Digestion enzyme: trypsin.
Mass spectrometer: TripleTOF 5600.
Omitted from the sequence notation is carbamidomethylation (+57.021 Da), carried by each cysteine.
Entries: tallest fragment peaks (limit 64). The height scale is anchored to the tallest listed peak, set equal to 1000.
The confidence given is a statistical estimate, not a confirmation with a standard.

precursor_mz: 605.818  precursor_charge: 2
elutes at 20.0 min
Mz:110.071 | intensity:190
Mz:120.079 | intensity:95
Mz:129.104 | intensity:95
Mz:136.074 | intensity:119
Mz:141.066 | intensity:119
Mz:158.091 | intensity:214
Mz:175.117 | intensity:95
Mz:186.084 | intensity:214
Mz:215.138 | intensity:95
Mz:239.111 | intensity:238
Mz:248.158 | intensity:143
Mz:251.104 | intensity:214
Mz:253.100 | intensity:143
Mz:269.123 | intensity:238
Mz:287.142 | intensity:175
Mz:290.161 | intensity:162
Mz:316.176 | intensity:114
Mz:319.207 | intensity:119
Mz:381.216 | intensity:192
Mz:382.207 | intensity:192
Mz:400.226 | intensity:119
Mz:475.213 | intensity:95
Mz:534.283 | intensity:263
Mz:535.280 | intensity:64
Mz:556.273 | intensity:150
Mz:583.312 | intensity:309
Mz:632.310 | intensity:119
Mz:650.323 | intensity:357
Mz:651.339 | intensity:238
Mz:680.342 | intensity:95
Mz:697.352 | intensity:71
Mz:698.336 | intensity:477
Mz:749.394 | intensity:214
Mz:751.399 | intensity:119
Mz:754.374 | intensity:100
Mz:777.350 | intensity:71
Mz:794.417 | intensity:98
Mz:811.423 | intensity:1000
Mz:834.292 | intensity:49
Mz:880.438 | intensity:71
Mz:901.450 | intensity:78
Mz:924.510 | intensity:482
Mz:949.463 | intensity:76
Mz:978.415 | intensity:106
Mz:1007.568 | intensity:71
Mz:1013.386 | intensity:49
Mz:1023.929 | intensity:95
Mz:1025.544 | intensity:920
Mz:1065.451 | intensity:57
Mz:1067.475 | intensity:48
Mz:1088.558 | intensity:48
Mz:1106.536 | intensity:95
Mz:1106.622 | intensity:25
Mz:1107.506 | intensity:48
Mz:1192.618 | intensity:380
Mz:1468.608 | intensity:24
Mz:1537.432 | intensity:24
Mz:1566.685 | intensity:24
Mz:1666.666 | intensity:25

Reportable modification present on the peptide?
No modifications to list.

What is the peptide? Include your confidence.
- NATLLDYTATK (confidence 0.99)

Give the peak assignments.
y2 = 248.158, y5 = 583.312, y6 = 698.336, y7 = 811.423, y8 = 924.510, y9 = 1025.544, b2 = 186.084, b4 = 400.226, b3-H2O = 269.123, b4-H2O = 382.207, a2 = 158.091, TL internal = 215.138, imm(Y) = 136.074

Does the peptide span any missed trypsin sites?
Zero missed sites.

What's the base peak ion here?
The identity of the m/z 811.423 peak is y7: the last 7 residues (LDYTATK), charge 1+.